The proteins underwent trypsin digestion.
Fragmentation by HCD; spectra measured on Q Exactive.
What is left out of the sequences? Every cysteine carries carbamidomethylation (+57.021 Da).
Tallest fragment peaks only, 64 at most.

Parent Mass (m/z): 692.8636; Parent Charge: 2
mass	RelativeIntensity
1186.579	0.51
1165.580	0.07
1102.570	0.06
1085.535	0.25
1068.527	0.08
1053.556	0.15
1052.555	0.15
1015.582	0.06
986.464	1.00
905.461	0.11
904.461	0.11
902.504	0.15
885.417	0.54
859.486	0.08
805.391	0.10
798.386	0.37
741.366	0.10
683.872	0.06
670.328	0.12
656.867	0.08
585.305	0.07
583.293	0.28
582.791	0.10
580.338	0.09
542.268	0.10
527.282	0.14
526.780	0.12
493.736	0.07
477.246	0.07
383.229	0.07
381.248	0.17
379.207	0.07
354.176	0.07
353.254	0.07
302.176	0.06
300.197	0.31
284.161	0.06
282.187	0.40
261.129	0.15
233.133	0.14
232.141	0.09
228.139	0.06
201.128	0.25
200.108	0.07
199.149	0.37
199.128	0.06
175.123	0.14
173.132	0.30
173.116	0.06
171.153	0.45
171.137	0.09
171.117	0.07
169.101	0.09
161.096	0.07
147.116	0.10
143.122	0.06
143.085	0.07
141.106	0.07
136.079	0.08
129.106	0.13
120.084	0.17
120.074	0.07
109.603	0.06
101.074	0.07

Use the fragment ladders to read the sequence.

Neutral precursor mass: 1383.713 Da, from m/z 692.8636 at charge 2+.

y series, C-terminal residue first, counted from water plus a proton (19.018):
y2 232.141: +213.123 = a gap (could be G + R, or N + V, in either order)
y3 379.207: +147.066 = F
y4 542.268: +163.061 = Y
y5 670.328: +128.060 = Q
y6 741.366: +71.038 = A
y7 798.386: +57.020 = G
y8 885.417: +87.031 = S
y9 986.464: +101.047 = T
y10 1085.535: +99.071 = V
y11 1186.579: +101.044 = T
Spacing between the final y ion and MH+: 198.14 = a gap consistent with V + V

Putting the steps together: (198.14 Da)TVTSGAQYF(213.123 Da). This is not a full sequence.

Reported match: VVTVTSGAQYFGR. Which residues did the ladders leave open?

198.14 Da is VV, whose residues add up to 198.137.
213.123 Da is GR, whose residues add up to 213.123.
Peptide mass: 1383.715 Da (calculated).

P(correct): 99%
Peaks accounted for: y2 (232.141); y3 (379.207); b4-H2O (381.248); y9^2+ (493.736); y4 (542.268); y5 (670.328); y6 (741.366); y7 (798.386); y8 (885.417); y9 (986.464); y10 (1085.535); y11 (1186.579)